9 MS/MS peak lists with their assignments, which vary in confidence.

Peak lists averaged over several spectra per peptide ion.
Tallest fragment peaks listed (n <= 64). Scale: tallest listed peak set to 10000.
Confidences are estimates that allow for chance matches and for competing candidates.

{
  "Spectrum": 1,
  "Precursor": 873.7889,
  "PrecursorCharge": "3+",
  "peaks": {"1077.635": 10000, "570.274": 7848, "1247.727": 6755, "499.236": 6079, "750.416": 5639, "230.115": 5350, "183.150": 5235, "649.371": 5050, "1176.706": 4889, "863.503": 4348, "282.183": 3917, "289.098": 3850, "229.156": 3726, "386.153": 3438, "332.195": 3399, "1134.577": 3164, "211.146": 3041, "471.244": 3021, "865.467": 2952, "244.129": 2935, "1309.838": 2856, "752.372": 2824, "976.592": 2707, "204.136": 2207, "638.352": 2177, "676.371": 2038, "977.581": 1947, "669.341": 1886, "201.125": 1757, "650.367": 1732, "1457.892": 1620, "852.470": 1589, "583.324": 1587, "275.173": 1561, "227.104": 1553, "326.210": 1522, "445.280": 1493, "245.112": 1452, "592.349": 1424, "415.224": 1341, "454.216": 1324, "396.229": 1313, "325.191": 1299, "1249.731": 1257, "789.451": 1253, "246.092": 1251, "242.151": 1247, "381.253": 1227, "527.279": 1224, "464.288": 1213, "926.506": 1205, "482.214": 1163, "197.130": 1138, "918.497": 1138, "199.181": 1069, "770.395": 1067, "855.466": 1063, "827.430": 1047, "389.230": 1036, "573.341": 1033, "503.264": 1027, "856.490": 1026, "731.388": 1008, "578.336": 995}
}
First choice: VC(cam)AVVN(deam)GESMNPIAVTLLTGFLGAGK
Certainty: 85%
Other candidates: VC(cam)AVVNGESMN(deam)PIAVTLLTGFLGAGK - 15%
The peaks do not settle the modification site.
Elemental formula: C115H191N29O36S2 | Intensity explained: 36%
Ion assignments, taking the likeliest candidate: {"y_2": 204.136, "int(LGA)": 242.151, "y_3": 275.173, "int(PIA)": 282.183, "y_7++": 325.191, "y_4": 332.195, "int(PIAV)": 381.253, "int(NPIA)": 396.229, "y_5": 445.280, "y_6": 592.349, "y_7": 649.371, "y_7 M+1": 650.367, "y_8": 750.416, "y_9": 863.503, "y_10": 976.592, "y_10 M+1": 977.581, "y_11": 1077.635, "y_12": 1176.706, "y_15": 1457.892}

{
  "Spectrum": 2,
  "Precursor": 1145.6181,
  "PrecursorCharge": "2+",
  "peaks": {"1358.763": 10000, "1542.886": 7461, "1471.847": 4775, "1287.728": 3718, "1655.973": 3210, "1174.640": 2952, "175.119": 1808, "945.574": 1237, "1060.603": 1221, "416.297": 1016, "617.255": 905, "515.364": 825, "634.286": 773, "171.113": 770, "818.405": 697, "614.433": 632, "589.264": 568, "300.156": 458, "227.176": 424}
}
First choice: VAEN(deam)GYIAIALNDTTEVVIKR
Certainty: 99%
Other candidates: none in contention
Elemental formula: C101H168N26O34 | Intensity explained: 94% | Taxon: Escherichia coli
Ion assignments: {"b_2": 171.113, "y_1": 175.119, "b_3": 300.156, "y_3": 416.297, "y_4": 515.364, "y_5": 614.433, "b_6-H2O": 617.255, "y_8": 945.574, "y_9": 1060.603, "y_10": 1174.640, "y_11": 1287.728, "y_12": 1358.763, "y_13": 1471.847, "y_14": 1542.886, "y_15": 1655.973}

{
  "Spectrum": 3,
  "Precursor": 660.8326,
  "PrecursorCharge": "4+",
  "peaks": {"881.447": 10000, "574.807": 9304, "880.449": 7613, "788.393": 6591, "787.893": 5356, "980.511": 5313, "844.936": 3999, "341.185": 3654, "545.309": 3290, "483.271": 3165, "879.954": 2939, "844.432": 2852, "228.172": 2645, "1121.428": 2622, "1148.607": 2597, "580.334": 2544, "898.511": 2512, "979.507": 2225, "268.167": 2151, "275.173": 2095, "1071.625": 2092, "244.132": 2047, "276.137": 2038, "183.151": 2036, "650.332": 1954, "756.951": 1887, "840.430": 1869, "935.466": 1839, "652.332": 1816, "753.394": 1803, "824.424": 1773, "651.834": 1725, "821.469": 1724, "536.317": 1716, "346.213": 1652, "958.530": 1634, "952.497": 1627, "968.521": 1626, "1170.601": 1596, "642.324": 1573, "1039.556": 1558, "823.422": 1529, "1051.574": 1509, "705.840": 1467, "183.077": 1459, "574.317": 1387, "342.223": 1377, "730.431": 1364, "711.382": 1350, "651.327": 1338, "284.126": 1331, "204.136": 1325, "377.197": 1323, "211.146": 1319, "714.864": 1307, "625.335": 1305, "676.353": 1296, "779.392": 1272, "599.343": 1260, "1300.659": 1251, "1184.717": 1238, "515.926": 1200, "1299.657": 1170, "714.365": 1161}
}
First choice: VKNPDAQQAIFQ(deam)EMAKEIDHAAGK
Certainty: 95%
Other candidates: none in contention
Elemental formula: C114H182N32O38S | Intensity explained: 45%
Ion assignments: {"y_2": 204.136, "b_2-NH3": 211.146, "b_2": 228.172, "y_3": 275.173, "int(PDA)": 284.126, "b_3": 342.223, "y_4": 346.213, "b_7++": 377.197, "y_5": 483.271, "b_6": 625.335, "y_12++": 650.332, "y_13-H2O++": 705.840, "y_7": 711.382, "y_13++": 714.864, "b_7": 753.394, "y_14-H2O++": 779.392, "y_14++": 788.393, "y_8-NH3": 823.422, "y_8": 840.430, "y_15++": 844.936, "y_16++": 880.449, "b_8": 881.447, "b_9-NH3": 935.466, "b_9": 952.497, "y_9": 968.521, "y_10": 1039.556, "y_11": 1170.601, "y_12": 1299.657, "y_12 M+1": 1300.659}

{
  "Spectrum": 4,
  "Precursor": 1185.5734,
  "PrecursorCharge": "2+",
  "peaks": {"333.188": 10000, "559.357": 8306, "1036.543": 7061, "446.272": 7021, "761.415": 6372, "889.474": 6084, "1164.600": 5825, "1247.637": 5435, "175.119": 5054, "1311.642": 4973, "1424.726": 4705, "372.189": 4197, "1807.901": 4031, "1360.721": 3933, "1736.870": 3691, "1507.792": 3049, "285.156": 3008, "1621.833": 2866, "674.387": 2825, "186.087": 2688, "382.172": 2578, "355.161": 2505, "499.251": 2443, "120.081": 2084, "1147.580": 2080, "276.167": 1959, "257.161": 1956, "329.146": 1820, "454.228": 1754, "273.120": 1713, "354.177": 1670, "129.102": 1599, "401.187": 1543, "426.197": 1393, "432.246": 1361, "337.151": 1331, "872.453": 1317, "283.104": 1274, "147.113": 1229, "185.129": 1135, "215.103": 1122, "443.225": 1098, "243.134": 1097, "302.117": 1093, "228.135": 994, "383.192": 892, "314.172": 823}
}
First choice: VDGGAVAN(deam)NFLM(ox)QFQSDILGTR
Certainty: 70%
Other candidates: VDGGAVANN(deam)FLM(ox)QFQSDILGTR - 25%
The peaks do not settle the modification site.
Taxon: Escherichia coli
Ion assignments, taking the likeliest candidate: {"immonium F": 120.081, "y_1": 175.119, "int(GGA)": 186.087, "b_2": 215.103, "int(GAV)": 228.135, "y_2": 276.167, "int(GGAV)": 285.156, "b_4": 329.146, "y_3": 333.188, "b_5-H2O": 382.172, "y_4": 446.272, "b_6": 499.251, "y_5": 559.357, "y_6": 674.387, "y_7": 761.415, "y_8-NH3": 872.453, "y_8": 889.474, "y_9": 1036.543, "y_10-NH3": 1147.580, "y_10": 1164.600, "y_11-CH4SO": 1247.637, "y_11": 1311.642, "y_12-CH4SO": 1360.721, "y_12": 1424.726, "y_13-CH4SO": 1507.792, "y_14-CH4SO": 1621.833, "y_15-CH4SO": 1736.870, "y_16-CH4SO": 1807.901}

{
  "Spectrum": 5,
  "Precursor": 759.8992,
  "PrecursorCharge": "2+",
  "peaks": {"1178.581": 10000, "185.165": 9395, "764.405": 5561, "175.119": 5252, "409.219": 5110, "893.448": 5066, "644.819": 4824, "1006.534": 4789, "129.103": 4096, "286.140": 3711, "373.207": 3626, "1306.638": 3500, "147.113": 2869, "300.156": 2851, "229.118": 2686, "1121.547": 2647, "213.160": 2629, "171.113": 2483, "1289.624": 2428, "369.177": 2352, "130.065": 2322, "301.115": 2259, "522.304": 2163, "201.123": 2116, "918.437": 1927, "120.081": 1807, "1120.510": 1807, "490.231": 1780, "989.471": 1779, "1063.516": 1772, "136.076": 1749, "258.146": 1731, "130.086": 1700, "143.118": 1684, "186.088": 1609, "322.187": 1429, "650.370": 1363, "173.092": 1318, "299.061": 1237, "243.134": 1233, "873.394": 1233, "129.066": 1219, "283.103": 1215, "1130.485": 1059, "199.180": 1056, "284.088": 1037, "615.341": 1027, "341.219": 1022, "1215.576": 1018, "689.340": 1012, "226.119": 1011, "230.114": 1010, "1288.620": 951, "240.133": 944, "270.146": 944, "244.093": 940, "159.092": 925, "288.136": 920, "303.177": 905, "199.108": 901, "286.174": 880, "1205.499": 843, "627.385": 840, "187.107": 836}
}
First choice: VIQGDLENQISFR
Certainty: 99%
Other candidates: none in contention
Elemental formula: C66H107N19O22 | Intensity explained: 56% | Taxon: Escherichia coli
Ion assignments: {"immonium F": 120.081, "y_1": 175.119, "a_2": 185.165, "int(QG)": 186.088, "int(IS)": 201.123, "b_2": 213.160, "int(DL)": 229.118, "int(LE)": 243.134, "int(EN)": 244.093, "int(GDL)": 286.140, "int(QGD)": 301.115, "y_2": 322.187, "b_3": 341.219, "y_3": 409.219, "y_4": 522.304, "y_11-H2O++": 644.819, "y_6": 764.405, "y_7": 893.448, "y_8": 1006.534, "y_10": 1178.581, "y_11-H2O": 1288.620, "y_11-NH3": 1289.624, "y_11": 1306.638}

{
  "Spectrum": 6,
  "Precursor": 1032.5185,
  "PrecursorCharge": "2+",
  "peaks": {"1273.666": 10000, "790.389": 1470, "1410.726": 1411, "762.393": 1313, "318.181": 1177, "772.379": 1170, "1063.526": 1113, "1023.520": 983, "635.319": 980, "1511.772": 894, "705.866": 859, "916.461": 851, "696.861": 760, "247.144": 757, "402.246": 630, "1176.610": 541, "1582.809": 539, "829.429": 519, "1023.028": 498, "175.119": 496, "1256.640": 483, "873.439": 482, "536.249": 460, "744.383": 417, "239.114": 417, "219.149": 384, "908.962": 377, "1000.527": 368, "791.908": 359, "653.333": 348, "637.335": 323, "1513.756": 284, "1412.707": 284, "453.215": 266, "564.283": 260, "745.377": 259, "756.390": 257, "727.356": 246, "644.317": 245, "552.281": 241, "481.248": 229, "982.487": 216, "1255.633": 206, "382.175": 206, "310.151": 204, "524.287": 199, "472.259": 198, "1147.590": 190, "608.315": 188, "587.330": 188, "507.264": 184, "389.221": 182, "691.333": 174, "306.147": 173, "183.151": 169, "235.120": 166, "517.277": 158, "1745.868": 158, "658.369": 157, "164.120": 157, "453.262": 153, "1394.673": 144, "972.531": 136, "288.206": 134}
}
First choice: VFAYATHPIFSGN(deam)AANNLR
Certainty: 80%
Other candidates: VFAYATHPIFSGNAAN(deam)NLR - 15%
The peaks do not settle the modification site.
Taxon: Escherichia coli
Ion assignments, taking the likeliest candidate: {"y_1": 175.119, "a_2": 219.149, "int(HP)": 235.120, "int(TH)": 239.114, "b_2": 247.144, "y_2": 288.206, "int(AYA)": 306.147, "int(ATH)": 310.151, "b_3": 318.181, "int(FAY)": 382.175, "y_3": 402.246, "int(FAYA)": 453.215, "b_4": 481.248, "a_5": 524.287, "b_5": 552.281, "y_5": 587.330, "b_6-H2O": 635.319, "b_6": 653.333, "y_6": 658.369, "a_7": 762.393, "b_7-H2O": 772.379, "b_7": 790.389, "a_9": 972.531, "b_9": 1000.527, "precursor-H2O++": 1023.520, "b_10": 1147.590, "y_12-H2O": 1256.640, "y_13-NH3": 1394.673}

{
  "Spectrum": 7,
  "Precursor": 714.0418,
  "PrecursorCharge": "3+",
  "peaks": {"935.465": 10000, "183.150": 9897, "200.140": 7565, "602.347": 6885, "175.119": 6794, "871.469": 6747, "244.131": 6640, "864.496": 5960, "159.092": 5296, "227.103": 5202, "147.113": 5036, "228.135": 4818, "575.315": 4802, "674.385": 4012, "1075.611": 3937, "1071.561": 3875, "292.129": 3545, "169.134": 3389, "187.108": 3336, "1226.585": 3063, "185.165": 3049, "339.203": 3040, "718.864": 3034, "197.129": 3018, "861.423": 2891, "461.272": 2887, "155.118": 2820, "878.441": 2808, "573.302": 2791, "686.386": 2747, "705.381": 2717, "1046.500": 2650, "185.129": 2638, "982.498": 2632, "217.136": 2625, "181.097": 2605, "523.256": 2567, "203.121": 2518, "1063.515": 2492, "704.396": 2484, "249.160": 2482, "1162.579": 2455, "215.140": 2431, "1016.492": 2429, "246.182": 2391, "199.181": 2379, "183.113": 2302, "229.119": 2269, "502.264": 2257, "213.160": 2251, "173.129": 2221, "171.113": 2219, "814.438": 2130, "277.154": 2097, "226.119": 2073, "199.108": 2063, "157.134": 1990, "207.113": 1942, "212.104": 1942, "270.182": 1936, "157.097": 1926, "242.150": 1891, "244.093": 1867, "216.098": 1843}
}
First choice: VGLSFSLPIYQGGM(ox)VNSQVK
Certainty: 99%
Other candidates: none in contention
Elemental formula: C96H154N24O29S | Intensity explained: 34% | Taxon: Escherichia coli
Ion assignments: {"y_1": 147.113, "b_2": 157.097, "y_2": 246.182, "b_3": 270.182, "b_4-H2O": 339.203, "y_4": 461.272, "int(PIYQ)": 502.264, "y_10-H2O++": 523.256, "b_6-H2O": 573.302, "y_5": 575.315, "y_6": 674.385, "b_7-H2O": 686.386, "b_7": 704.396, "y_13++": 718.864, "y_8-CH4SO": 814.438, "y_9-CH4SO": 871.469, "y_8": 878.441, "y_9": 935.465, "y_10-NH3": 1046.500, "y_10": 1063.515, "y_11-CH4SO": 1162.579, "y_11": 1226.585}

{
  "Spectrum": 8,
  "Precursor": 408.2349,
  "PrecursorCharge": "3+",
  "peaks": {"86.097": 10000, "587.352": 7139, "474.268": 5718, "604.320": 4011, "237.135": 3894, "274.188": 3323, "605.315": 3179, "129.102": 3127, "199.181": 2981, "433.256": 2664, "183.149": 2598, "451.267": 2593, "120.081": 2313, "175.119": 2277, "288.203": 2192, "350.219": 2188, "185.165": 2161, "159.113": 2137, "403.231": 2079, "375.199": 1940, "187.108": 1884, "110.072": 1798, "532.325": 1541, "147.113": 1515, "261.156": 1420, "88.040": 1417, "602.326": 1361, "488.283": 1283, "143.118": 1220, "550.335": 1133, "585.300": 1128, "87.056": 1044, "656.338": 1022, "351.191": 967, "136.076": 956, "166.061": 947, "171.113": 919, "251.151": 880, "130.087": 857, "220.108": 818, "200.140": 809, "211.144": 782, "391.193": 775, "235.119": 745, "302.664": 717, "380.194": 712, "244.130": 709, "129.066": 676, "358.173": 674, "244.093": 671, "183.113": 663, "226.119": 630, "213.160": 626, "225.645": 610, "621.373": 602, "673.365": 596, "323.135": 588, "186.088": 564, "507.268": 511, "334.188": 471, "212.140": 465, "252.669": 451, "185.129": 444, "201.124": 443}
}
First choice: VHLTVANLNNK
Certainty: 99%
Other candidates: none in contention
Elemental formula: C53H91N17O16 | Intensity explained: 40% | Taxon: Escherichia coli
Ion assignments: {"immonium L/I": 86.097, "immonium N": 87.056, "immonium H": 110.072, "y_1-H2O": 129.102, "y_1-NH3": 130.087, "y_1": 147.113, "b_2": 237.135, "y_2-NH3": 244.130, "y_2": 261.156, "b_3": 350.219, "y_3-NH3": 358.173, "y_3": 375.199, "b_4-H2O": 433.256, "b_4": 451.267, "y_4": 488.283, "b_5-H2O": 532.325, "b_5": 550.335, "y_5-NH3": 585.300, "y_5": 602.326, "b_6": 621.373, "y_6-NH3": 656.338, "y_6": 673.365}

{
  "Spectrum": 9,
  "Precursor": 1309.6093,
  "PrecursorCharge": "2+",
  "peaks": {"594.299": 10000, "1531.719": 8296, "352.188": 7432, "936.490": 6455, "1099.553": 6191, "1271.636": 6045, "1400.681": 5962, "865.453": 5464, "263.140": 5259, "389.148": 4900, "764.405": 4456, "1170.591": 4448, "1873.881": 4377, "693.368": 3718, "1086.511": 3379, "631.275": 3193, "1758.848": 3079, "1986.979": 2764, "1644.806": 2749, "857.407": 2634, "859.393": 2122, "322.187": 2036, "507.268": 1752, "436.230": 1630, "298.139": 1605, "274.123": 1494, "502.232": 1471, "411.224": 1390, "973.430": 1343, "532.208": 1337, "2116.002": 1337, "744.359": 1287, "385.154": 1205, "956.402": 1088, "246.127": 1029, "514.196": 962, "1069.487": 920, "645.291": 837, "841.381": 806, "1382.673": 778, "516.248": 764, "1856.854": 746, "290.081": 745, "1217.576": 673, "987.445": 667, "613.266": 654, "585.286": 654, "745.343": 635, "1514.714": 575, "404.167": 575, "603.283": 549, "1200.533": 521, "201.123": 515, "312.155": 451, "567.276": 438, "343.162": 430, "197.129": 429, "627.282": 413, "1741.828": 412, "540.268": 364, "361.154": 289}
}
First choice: VEC(cam)LELDN(deam)LMETAYATAVSANFR
Certainty: 99%
Other candidates: none in contention
Elemental formula: C112H176N28O40S2 | Intensity explained: 68% | Taxon: Escherichia coli
Ion assignments: {"a_2": 201.123, "int(C(cam)L-CO)": 246.127, "int(C(cam)L)": 274.123, "int(EC(cam))": 290.081, "y_2": 322.187, "a_3": 361.154, "b_3": 389.148, "y_3": 436.230, "b_4": 502.232, "y_4": 507.268, "int(C(cam)LEL)": 516.248, "int(EC(cam)LE)": 532.208, "y_5": 594.299, "a_5": 603.283, "b_5-H2O": 613.266, "b_5": 631.275, "y_6": 693.368, "b_6": 744.359, "y_7": 764.405, "b_7-H2O": 841.381, "b_7": 859.393, "y_8": 865.453, "y_9": 936.490, "b_8-H2O": 956.402, "b_9-H2O": 1069.487, "y_10": 1099.553, "y_11": 1170.591, "b_10-H2O": 1200.533, "y_12": 1271.636, "y_13-H2O": 1382.673, "y_13": 1400.681, "y_14": 1531.719, "y_15": 1644.806, "y_16-H2O": 1741.828, "y_17-H2O": 1856.854}

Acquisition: The analysed material came from Escherichia coli. Fragmentation was done with HCD.